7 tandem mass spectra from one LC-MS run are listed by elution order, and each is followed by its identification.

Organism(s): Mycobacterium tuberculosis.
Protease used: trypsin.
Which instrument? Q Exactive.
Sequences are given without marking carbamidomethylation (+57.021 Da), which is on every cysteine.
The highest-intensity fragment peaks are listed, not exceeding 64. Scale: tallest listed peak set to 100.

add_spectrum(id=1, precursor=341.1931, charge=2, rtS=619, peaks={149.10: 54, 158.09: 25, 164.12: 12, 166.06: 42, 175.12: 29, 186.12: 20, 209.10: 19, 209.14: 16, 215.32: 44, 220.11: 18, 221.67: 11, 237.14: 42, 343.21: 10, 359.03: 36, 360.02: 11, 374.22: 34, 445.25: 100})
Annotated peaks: 158.09 is y1-NH3, 175.12 is y1, 209.10 is int HA, 209.14 is a2, 237.14 is b2, 374.22 is y4, 445.25 is y5
Rank 1: VHAAGAR
Confidence: 95%

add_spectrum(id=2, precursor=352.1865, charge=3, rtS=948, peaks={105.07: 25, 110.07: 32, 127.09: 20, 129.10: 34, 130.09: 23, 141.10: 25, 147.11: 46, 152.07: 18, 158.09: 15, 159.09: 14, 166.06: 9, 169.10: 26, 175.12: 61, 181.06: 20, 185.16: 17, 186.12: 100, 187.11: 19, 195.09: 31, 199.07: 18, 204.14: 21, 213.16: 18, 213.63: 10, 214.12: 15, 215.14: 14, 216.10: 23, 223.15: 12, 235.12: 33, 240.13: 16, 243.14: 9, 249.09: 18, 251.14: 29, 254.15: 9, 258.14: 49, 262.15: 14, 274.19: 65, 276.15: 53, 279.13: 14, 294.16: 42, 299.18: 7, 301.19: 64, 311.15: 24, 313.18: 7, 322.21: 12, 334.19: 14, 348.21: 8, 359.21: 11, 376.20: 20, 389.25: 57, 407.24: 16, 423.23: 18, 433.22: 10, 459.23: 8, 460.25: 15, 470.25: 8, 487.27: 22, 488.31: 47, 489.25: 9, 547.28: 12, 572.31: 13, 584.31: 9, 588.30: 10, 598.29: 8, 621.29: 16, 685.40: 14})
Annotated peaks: 110.07 is Imm-H, 141.10 is a2, 158.09 is y1-NH3, 169.10 is b2, 175.12 is y1, 262.15 is y2, 376.20 is y3, 459.23 is y4-CH4SO, 685.40 is y6-CH4SO
Rank 1: APHLLM[+15.9949]NSR
Confidence: 90%

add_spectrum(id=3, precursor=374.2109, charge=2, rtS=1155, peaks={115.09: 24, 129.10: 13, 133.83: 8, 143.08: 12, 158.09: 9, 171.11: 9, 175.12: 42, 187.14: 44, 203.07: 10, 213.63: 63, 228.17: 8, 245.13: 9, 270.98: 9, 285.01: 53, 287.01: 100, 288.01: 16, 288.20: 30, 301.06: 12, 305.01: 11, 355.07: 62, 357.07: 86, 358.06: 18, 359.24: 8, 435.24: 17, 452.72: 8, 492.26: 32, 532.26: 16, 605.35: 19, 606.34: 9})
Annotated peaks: 115.09 is a2, 143.08 is b2, 158.09 is y1-NH3, 175.12 is y1, 228.17 is a3, 435.24 is y3, 492.26 is y4, 605.35 is y5
Rank 1: AALGPYR
Confidence: 95%

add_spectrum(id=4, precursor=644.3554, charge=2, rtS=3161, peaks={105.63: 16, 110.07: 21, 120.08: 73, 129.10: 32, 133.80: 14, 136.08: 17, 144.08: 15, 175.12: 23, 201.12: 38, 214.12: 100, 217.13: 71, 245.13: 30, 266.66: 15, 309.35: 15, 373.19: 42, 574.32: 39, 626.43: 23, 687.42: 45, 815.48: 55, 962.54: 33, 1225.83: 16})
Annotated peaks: 120.08 is Imm-F, 175.12 is y1, 201.12 is a2, 217.13 is int PF-CO, 245.13 is int PF, 574.32 is y6, 687.42 is y7, 815.48 is y8, 962.54 is y9
Rank 1: DIPFQISAVAAR
Confidence: 90%

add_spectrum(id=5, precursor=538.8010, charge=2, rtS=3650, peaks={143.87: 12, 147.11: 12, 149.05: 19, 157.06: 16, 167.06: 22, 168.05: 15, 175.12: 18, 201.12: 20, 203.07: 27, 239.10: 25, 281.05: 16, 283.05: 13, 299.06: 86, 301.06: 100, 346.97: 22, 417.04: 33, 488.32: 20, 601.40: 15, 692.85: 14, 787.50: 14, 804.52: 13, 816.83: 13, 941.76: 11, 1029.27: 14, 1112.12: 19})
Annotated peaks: 175.12 is y1, 203.07 is b2, 488.32 is y4, 601.40 is y5, 787.50 is y7
Rank 1: SDSSVLSLLR
Confidence: 99%

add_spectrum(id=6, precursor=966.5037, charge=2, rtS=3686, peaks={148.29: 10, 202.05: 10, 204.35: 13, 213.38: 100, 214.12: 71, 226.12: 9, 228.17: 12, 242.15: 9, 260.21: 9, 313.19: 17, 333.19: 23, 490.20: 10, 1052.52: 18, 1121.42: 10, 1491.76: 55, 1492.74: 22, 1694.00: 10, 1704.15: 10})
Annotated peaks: 214.12 is b2, 313.19 is b3, 333.19 is y3, 1052.52 is y9
Rank 1: VNVKPQVDLWTFGDTGR
Confidence: 90%

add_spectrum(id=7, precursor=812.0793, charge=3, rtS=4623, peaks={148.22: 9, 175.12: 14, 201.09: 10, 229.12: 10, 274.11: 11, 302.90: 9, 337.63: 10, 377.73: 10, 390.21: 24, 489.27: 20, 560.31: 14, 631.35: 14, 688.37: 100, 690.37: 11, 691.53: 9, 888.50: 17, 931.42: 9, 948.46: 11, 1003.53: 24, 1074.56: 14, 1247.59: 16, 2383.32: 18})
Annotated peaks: 175.12 is y1, 390.21 is y4, 489.27 is y5, 560.31 is y6, 631.35 is y7, 688.37 is y8, 888.50 is y10, 931.42 is b10-NH3, 1003.53 is y11, 1074.56 is y12, 1247.59 is b13
Rank 1: GVGSAENFSVVEALADSLGAAVGASR
Confidence: 90%